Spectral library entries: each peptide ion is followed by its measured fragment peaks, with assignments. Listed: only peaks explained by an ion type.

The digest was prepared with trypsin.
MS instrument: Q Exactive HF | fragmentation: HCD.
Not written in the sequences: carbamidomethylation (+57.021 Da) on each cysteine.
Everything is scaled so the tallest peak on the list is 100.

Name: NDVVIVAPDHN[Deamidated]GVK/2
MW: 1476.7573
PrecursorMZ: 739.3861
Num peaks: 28
129.102 2 y1-H2O
147.113 5 y1
185.165 2 internal-VI-CO
199.144 4 internal-VV
202.082 6 a2
213.159 5 internal-VI
230.077 41 b2
301.152 8 a3
303.203 7 y3
312.118 2 b3-NH3
312.227 5 internal-VVI
314.170 5 internal-DVV
329.145 100 b3
411.186 5 b4-NH3
418.229 8 y4
428.214 43 b4
465.172 4 internal-PDHN[Deamidated]
513.299 2 a5
541.300 15 b5
555.289 12 y5
640.362 2 b6
749.352 5 y7-H2O
767.369 31 y7
820.391 4 y8-H2O
838.405 34 y8
937.474 33 y9
1050.557 33 y10
1149.623 18 y11
Posterior probability: 99%

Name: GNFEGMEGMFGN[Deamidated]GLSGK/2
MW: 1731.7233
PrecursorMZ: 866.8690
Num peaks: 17
120.081 68 Imm-F
129.102 9 y1-H2O
147.113 14 y1
172.072 40 b2
277.119 15 internal-FE
291.169 22 y3
319.140 21 b3
461.271 59 y5
488.180 12 b5-NH3
576.301 23 y6
633.319 54 y7
780.388 54 y8
911.431 11 y9
968.453 100 y10
1097.492 42 y11
1285.556 63 y13
1414.597 21 y14
Posterior probability: 99%

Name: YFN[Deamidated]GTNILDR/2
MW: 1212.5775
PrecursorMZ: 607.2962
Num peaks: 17
120.081 38 Imm-F
136.076 83 Imm-Y
158.093 6 y1-NH3
175.119 21 y1
283.144 100 a2
290.145 5 y2
311.139 15 b2
403.229 12 y3
426.165 2 b3
516.315 7 y4
630.358 11 y5
731.406 5 y6
788.424 33 y7
885.440 7 y8-H2O
903.451 99 y8
1032.513 2 y9-H2O
1050.521 17 y9
Posterior probability: 99%

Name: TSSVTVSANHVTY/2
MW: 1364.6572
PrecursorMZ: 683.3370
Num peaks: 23
136.076 28 Imm-Y
161.092 50 a2
171.076 13 b2-H2O
173.129 76 internal-VT-CO
182.081 16 y1
189.087 52 b2
201.123 37 internal-VT
258.108 100 b3-H2O
265.118 14 y2-H2O
270.146 11 internal-SVT-H2O
276.118 17 b3
283.128 30 y2
288.156 10 internal-SVT
357.178 68 b4-H2O
375.187 11 b4
410.178 14 internal-SANH
458.223 14 b5-H2O
704.340 12 y6
791.365 66 y7
890.437 41 y8
991.482 84 y9
1090.543 11 y10
1177.587 28 y11
Posterior probability: 99%